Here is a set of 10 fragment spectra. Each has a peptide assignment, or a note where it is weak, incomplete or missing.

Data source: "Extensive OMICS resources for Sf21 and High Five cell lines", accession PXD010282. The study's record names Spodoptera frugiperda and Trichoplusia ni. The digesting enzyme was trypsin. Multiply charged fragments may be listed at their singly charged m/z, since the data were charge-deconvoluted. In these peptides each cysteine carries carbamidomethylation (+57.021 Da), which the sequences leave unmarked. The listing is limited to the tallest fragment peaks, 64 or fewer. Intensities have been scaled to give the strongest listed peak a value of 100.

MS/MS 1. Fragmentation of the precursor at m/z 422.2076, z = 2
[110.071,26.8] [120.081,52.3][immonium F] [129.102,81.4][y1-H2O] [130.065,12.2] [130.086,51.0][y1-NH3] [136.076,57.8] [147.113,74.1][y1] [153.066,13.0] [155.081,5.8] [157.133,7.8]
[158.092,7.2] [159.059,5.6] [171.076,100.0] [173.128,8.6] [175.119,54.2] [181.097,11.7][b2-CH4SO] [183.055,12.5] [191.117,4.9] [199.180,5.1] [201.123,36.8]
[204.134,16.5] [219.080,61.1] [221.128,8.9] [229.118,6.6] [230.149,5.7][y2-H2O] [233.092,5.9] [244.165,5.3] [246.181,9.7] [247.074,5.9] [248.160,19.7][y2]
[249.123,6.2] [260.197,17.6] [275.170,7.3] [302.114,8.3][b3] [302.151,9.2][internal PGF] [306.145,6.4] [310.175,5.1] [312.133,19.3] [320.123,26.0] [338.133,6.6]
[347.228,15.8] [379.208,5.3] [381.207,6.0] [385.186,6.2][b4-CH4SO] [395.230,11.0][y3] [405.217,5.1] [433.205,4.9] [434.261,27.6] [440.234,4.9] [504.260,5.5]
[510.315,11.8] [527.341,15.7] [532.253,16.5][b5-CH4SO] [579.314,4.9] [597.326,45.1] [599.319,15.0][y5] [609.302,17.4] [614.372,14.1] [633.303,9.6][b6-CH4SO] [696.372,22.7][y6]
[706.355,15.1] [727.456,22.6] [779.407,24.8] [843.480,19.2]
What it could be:
1. M[+15.9949]PGFFTK, probability 95%
PTMs: oxidation on M1 | Calculated mass: 842.3997 Da | Intensity explained: 32% | Precursor neutral mass: 842.401 Da

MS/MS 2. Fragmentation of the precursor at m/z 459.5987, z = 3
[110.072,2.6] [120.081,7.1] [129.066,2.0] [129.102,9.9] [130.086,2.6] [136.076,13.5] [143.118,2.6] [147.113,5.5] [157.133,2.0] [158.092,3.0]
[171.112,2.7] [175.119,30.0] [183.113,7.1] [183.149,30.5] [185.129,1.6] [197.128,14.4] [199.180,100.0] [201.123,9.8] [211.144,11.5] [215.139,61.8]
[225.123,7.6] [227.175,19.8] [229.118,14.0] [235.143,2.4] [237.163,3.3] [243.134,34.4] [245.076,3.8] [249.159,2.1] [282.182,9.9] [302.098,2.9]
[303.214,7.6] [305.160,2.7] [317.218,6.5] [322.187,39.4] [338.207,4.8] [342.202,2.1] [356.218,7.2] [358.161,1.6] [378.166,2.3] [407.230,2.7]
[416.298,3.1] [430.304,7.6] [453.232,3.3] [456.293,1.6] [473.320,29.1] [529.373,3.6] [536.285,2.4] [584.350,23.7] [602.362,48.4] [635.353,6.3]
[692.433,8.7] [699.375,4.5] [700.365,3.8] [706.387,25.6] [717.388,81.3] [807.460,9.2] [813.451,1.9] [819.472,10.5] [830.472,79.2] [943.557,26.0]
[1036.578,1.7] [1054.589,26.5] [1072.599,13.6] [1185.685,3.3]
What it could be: not identified
Precursor neutral mass: 1375.774 Da

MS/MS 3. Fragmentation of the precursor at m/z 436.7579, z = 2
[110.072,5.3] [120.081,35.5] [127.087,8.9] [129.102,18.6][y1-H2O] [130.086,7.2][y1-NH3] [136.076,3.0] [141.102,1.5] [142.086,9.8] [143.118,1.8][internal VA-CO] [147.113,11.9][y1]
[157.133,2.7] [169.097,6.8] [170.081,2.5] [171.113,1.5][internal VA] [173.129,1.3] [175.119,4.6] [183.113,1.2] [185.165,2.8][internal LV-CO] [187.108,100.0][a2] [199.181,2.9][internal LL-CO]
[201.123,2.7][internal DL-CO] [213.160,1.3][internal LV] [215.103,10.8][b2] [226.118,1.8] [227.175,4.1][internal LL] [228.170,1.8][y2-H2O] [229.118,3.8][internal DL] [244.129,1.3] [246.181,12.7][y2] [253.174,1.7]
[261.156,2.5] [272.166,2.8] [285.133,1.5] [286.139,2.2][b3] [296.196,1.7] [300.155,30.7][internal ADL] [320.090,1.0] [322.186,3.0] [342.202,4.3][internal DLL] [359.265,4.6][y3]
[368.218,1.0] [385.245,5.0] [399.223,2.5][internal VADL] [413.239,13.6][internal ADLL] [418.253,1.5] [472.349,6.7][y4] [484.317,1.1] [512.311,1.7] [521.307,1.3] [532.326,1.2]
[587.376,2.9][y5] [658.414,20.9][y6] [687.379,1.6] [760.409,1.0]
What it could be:
1. DVADLLVK, probability 95%
PTMs: none | Calculated mass: 871.5015 Da | Intensity explained: 70% | Precursor neutral mass: 871.501 Da

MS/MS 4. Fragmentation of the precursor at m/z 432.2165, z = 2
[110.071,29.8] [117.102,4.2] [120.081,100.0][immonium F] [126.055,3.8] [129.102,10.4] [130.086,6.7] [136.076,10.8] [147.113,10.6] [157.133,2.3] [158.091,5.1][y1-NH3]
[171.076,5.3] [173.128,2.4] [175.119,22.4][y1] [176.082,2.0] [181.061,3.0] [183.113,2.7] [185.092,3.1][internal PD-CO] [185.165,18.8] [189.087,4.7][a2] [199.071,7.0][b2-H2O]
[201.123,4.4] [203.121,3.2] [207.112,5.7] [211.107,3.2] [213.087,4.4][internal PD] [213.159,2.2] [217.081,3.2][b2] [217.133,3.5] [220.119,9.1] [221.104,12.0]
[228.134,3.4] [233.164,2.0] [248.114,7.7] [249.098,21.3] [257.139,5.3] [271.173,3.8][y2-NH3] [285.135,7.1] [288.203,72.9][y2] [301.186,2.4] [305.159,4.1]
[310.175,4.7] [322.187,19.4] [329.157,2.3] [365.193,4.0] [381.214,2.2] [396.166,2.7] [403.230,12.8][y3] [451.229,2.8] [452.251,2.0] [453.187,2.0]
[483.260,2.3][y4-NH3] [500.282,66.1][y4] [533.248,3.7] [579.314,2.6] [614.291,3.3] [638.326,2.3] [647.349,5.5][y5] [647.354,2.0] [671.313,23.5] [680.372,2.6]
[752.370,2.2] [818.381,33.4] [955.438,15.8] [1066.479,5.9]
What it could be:
1. ESFPDLR, probability 85%
PTMs: none | Calculated mass: 862.4185 Da | Intensity explained: 47% | Precursor neutral mass: 862.418 Da

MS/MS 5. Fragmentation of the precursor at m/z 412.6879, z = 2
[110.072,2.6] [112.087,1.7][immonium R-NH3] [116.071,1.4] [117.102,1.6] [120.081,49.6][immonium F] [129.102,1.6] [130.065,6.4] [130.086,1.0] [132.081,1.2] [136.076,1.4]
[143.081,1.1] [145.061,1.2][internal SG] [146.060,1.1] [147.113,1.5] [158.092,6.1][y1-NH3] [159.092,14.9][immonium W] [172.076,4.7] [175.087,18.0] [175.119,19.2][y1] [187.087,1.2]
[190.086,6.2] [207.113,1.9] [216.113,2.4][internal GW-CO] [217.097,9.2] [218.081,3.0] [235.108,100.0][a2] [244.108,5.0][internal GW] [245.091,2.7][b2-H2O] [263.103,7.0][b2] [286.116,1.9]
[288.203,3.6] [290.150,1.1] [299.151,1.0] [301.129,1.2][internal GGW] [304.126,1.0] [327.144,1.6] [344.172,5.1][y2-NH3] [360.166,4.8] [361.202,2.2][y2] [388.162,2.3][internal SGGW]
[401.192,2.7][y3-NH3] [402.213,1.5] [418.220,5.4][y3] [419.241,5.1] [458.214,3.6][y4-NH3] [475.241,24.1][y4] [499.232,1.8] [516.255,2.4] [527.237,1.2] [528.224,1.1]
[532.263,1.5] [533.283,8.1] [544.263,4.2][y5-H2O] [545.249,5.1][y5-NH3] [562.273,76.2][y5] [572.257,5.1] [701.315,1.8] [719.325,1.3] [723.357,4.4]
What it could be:
1. DFSGGWR, probability 85%
PTMs: none | Calculated mass: 823.3613 Da | Intensity explained: 75% | Precursor neutral mass: 823.361 Da

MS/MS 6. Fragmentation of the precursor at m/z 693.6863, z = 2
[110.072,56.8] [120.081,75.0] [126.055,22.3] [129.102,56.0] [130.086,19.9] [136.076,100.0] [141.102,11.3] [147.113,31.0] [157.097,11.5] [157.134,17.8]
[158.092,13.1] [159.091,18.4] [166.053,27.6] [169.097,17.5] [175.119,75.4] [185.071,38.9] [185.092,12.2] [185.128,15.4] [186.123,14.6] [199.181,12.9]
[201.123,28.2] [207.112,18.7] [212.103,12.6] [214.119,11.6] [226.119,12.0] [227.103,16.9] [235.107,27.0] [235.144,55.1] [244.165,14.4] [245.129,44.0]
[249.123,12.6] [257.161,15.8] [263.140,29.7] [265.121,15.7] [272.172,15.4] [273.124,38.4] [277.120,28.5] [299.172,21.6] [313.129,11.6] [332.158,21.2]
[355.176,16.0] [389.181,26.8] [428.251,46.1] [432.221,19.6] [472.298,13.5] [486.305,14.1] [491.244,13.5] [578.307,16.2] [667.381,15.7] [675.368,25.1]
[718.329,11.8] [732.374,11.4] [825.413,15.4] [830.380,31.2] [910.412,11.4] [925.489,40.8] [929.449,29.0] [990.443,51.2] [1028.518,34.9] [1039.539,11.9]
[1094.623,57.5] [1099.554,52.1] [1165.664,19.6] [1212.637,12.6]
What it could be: no peptide assigned
Precursor neutral mass: 1385.358 Da

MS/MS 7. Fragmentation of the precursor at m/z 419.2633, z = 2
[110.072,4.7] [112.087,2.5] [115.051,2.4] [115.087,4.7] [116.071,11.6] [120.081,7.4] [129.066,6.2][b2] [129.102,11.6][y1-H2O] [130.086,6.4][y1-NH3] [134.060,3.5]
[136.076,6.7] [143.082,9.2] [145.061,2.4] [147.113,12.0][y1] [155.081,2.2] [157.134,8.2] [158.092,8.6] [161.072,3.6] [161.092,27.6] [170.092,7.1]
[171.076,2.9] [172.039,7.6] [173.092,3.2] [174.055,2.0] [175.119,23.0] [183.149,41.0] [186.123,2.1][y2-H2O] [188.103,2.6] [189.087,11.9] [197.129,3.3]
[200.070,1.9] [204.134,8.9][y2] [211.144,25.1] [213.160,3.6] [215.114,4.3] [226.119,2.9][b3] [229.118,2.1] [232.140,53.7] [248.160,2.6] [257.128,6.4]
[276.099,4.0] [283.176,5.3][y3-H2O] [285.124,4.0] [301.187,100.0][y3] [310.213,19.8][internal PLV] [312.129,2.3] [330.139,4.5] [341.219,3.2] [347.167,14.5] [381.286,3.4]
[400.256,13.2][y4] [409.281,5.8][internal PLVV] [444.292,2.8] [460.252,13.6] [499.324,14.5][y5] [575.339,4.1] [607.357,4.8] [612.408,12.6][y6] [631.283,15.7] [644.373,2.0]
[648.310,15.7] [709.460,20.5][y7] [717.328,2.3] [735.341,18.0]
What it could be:
1. GAPLVVPGK, probability 99%
PTMs: none | Calculated mass: 836.5120 Da | Intensity explained: 36% | Species: Spodoptera frugiperda | Precursor neutral mass: 836.512 Da

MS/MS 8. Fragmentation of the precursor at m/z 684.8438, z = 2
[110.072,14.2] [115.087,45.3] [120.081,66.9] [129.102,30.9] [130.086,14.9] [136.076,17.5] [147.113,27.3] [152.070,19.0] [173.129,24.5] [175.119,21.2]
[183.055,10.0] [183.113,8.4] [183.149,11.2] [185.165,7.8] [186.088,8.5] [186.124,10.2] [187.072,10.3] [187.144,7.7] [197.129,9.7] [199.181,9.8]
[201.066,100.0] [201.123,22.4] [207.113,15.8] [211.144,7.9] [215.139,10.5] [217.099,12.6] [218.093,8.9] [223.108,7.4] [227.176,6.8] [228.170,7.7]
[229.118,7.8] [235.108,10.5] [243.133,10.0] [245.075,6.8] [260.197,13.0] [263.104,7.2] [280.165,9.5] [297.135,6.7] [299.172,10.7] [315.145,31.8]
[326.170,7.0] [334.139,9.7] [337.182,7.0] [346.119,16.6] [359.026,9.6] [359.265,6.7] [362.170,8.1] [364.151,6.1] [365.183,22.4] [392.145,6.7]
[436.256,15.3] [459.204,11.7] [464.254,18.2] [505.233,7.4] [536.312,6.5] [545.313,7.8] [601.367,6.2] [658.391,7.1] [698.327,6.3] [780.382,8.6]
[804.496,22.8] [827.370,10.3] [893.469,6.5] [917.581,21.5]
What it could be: unidentified
Precursor neutral mass: 1367.673 Da

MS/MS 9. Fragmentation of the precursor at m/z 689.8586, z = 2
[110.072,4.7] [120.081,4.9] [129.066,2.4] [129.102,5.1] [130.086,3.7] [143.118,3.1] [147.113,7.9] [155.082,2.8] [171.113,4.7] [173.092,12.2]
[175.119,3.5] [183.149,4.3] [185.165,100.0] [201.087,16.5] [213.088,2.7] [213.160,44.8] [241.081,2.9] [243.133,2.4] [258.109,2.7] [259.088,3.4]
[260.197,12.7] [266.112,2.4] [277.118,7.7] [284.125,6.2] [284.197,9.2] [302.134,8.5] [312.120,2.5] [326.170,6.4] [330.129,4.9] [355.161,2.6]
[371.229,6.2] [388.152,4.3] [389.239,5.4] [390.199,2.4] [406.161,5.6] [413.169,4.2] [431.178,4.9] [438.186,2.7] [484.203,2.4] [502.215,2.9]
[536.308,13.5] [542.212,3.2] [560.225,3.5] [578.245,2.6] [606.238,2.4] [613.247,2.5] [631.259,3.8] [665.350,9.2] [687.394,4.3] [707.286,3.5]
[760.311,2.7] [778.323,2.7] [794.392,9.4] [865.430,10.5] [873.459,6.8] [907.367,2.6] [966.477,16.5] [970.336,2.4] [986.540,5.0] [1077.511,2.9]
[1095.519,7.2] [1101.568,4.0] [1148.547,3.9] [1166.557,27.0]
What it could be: unknown
Precursor neutral mass: 1377.703 Da

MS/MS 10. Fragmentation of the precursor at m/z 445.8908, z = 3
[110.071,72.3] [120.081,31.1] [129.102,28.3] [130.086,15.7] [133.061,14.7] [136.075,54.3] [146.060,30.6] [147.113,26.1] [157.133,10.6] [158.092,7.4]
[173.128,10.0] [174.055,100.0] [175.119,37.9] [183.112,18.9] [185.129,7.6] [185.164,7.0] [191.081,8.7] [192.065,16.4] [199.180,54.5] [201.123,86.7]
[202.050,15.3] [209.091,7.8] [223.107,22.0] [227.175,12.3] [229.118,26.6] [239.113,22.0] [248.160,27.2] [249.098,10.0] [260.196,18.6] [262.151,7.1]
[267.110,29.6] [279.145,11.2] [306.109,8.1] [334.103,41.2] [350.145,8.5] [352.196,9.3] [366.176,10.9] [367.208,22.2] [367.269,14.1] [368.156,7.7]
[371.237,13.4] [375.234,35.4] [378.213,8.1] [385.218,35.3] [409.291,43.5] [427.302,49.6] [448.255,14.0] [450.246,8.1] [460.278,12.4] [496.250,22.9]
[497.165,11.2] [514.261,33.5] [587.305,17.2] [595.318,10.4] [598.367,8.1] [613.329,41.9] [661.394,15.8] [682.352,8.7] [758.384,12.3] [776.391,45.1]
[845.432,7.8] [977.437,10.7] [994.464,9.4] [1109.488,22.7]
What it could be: unknown
Precursor neutral mass: 1334.651 Da